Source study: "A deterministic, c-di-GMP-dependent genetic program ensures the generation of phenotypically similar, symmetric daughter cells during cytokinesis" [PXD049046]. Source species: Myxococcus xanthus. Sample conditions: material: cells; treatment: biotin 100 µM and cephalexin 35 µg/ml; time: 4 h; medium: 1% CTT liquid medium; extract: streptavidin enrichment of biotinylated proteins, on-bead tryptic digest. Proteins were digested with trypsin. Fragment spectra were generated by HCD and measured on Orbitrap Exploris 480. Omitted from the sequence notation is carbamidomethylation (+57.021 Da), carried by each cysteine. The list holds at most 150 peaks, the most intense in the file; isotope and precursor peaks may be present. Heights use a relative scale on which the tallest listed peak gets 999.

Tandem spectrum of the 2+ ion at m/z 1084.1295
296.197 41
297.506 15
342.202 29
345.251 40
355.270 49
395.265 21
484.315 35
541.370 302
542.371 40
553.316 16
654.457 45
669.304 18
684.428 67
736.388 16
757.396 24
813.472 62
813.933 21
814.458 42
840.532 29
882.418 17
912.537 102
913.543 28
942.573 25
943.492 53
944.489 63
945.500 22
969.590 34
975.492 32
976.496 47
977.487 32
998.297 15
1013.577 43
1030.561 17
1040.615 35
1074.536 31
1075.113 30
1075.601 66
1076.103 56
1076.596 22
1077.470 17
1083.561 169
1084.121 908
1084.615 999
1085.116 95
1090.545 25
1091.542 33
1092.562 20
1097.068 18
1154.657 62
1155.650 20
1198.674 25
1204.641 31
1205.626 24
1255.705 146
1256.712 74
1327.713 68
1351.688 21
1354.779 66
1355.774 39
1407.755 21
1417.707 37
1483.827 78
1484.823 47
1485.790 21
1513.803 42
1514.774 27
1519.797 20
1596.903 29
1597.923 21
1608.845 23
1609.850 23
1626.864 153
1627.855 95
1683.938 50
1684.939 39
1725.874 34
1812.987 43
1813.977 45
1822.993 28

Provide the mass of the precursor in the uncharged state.
2166.244 Da = 2 × (m/z − 1.00728).

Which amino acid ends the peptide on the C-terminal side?
Lysine, written K.

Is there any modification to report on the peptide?
No, there is none to report.

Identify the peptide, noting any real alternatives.
- KLIESLEVTNAEWLPVVVK (90%)

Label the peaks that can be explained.
m/z 296.197: internal PVV
m/z 342.202: internal LEV
m/z 345.251: y3
m/z 355.270: b3
m/z 395.265: internal PVVV
m/z 484.315: b4
m/z 541.370: y5
m/z 542.371: y5 13C
m/z 654.457: y6
m/z 684.428: b6
m/z 757.396: b13(2+)
m/z 813.472: b7
m/z 813.933: b14(2+)
m/z 840.532: y7
m/z 912.537: b8
m/z 913.543: b8 13C
m/z 969.590: y8
m/z 1013.577: b9
m/z 1040.615: y9
m/z 1075.113: p-H2O(2+)
m/z 1075.601: p-NH3(2+)
m/z 1076.103: p-NH3(2+) 13C
m/z 1076.596: p-NH3(2+) 13C2
m/z 1084.121: p(2+)
m/z 1084.615: p(2+) 13C
m/z 1085.116: p(2+) 13C2
m/z 1154.657: y10
m/z 1198.674: b11
m/z 1255.705: y11
m/z 1256.712: y11 13C
m/z 1327.713: b12
m/z 1354.779: y12
m/z 1355.774: y12 13C
m/z 1483.827: y13
m/z 1484.823: y13 13C
m/z 1485.790: a13
m/z 1513.803: b13
m/z 1596.903: y14
m/z 1608.845: b14-H2O
m/z 1609.850: b14-H2O 13C
m/z 1626.864: b14
m/z 1627.855: b14 13C
m/z 1683.938: y15
m/z 1684.939: y15 13C
m/z 1812.987: y16
m/z 1813.977: y16 13C
m/z 1822.993: b16

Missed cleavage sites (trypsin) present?
Cleavage was missed after K1, for a total of 1.

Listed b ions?
b3, b4, b6, b7, b8, b9, b11, b12, b13, b14 and b16.